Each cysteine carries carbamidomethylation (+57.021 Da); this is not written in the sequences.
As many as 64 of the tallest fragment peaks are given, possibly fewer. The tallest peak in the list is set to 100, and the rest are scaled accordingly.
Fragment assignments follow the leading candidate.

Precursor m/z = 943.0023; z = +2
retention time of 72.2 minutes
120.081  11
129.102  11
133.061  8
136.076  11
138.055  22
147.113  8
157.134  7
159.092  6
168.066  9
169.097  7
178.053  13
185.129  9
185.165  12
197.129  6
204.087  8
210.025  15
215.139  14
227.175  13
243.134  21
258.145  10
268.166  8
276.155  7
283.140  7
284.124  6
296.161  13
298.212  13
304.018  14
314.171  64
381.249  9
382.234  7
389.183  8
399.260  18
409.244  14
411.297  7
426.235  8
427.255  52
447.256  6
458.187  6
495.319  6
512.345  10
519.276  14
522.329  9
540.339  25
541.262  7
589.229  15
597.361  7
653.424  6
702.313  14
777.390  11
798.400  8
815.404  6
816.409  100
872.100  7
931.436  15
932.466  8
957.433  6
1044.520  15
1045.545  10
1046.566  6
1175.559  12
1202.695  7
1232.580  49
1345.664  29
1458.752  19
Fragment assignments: 147.113 -> y1, 276.155 -> y2, 519.276 -> y4, 816.409 -> y7, 931.436 -> y8, 1044.520 -> y9, 1175.559 -> y10, 1232.580 -> y11, 1345.664 -> y12, 1458.752 -> y13, 243.134 -> b2, 314.171 -> b3, 427.255 -> b4, 540.339 -> b5, 653.424 -> b6, 129.102 -> y1-H2O, 258.145 -> y2-H2O, 798.400 -> y7-H2O, 296.161 -> b3-H2O, 409.244 -> b4-H2O, 522.329 -> b5-H2O, 215.139 -> a2, 399.260 -> a4, 512.345 -> a5, 157.134 -> internal-LA-CO, 169.097 -> internal-PA, 185.129 -> internal-LA, 227.175 -> internal-IL, 284.124 -> internal-DPA, 298.212 -> internal-LAI, 411.297 -> internal-LAIL, 426.235 -> internal-PAEK, 541.262 -> internal-PAEKD
Shortlist:
  ELAILLGMLDPAEKDEK (prob. 0.99)
PTMs: none | Monoisotopic mass: 1883.9914 Da | Mass error: -0.7 ppm | Intensity explained: 68% | Cleavages seen: 12 of 16 | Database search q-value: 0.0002 | Species: Homo sapiens

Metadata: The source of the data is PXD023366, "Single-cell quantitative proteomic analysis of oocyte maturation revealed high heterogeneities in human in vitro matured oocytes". Sampled organism(s): Homo sapiens. Sample conditions: material: oocyte (single cell); time: germinal vesicle stage; treatment: none (immature). Proteins were digested with trypsin. Mass spectrometer: Q Exactive HF. Fragmentation method: HCD.